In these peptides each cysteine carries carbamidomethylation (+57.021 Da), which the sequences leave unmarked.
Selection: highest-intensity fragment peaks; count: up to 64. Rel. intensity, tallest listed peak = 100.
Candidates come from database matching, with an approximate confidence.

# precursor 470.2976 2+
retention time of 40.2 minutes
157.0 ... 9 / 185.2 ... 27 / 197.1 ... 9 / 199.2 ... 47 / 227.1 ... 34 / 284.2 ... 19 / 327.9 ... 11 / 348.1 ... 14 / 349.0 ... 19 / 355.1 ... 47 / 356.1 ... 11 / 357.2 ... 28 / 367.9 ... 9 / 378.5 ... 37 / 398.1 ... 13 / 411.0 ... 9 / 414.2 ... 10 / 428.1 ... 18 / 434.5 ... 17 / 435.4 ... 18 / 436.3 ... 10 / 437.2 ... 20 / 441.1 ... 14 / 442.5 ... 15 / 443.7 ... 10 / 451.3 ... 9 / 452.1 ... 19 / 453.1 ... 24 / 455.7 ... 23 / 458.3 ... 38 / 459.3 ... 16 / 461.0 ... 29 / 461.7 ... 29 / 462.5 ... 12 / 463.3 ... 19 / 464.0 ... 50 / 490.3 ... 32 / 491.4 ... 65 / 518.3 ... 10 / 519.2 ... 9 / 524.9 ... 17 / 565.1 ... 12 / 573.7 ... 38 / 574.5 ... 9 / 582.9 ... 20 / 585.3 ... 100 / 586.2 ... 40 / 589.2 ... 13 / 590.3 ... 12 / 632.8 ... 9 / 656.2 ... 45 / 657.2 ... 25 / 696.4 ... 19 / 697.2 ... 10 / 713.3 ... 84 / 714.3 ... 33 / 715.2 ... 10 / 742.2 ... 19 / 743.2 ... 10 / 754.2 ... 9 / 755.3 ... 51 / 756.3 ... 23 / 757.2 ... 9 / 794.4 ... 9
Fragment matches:
ion	m/z
y5	585.3
y6	713.3
b2	227.1
b3	355.1
b4	452.1
a2	199.2
y6 2+ or y3-H2O	357.2
b3 isotope	356.1
y5 isotope	586.2
y6 isotope	714.3
Putative peptide: LLQPIIDK
Confidence in the match: fairly confident
Next best: nothing close
Mods: none
Chemical formula: C44H78N10O12
Monoisotopic mass: 938.5801 Da
Error: +0.6 ppm
Matched intensity: 30%
Backbone bonds with an ion: 3 of 7
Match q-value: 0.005
Neutral mass: 938.581 Da

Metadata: The digest was prepared with trypsin. These are CID spectra. Fragment m/z values are accurate only to about 0.5.